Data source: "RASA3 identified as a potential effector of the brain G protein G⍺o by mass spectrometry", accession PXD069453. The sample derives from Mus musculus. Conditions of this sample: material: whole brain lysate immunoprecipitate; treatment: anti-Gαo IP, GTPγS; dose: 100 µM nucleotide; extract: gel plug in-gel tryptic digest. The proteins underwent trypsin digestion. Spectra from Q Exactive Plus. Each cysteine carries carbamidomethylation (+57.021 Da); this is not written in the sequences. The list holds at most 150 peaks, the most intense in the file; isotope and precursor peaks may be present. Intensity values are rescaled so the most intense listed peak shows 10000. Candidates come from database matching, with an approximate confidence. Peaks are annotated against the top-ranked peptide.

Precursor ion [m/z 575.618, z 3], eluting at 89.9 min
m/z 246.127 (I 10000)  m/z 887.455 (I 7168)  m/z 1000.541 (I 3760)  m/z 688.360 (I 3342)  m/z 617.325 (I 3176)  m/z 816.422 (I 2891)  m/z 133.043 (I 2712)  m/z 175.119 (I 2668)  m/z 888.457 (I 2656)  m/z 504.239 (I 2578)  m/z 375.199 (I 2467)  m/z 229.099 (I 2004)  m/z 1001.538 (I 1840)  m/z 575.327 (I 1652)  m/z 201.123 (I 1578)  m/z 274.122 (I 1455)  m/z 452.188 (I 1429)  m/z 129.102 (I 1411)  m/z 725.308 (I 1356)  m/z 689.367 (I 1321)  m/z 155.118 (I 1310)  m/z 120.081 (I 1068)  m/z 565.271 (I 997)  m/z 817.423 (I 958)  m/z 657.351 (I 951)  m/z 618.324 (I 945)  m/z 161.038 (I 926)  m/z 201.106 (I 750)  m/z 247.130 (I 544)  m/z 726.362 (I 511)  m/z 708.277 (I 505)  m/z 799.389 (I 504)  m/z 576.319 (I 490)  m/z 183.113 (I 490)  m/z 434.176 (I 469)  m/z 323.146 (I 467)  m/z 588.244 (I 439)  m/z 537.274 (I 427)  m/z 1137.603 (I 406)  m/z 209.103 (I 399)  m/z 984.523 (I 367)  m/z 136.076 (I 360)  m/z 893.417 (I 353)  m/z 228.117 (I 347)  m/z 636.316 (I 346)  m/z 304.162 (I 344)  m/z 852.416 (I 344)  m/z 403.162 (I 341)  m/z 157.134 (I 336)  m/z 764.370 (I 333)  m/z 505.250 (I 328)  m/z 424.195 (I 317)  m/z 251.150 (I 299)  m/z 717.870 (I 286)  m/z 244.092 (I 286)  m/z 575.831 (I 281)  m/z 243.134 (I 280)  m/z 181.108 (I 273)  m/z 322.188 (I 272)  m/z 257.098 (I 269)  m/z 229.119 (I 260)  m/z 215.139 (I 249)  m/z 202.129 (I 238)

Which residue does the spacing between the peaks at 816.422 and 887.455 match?
That is a gap of 71.033, so it matches alanine (A) (residue mass 71.037).

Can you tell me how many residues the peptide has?
It has 15 residues.

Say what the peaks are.
a1 133.043, y1 175.119, internal AH-CO 181.108, internal AH 209.103, internal LE-CO 215.139, internal LE 243.134, internal EN 244.092, a2 246.127, a2 M+1 247.130, internal HL 251.150, b2 274.122, y2 304.162, internal AHL 322.188, internal NAH 323.146, y3 375.199, b3 403.162, internal ENAH 452.188, y4 504.239, b5 588.244, y5 617.325, y5 M+1 618.324, y6 688.360, y6 M+1 689.367, b6-NH3 708.277, b6 725.308, y13^2 726.362, y7-NH3 799.389, y7 816.422, y7 M+1 817.423, y8 887.455, y8 M+1 888.457, y9 1000.541, y9 M+1 1001.538, y10 1137.603

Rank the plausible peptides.
* CLENAHLAQALEAER	99%

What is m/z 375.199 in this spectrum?
Ion: y3. m/z: 375.199. Corresponds to the last 3 residues (AER), charge 1+.

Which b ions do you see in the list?
b2, b3, b5 and b6.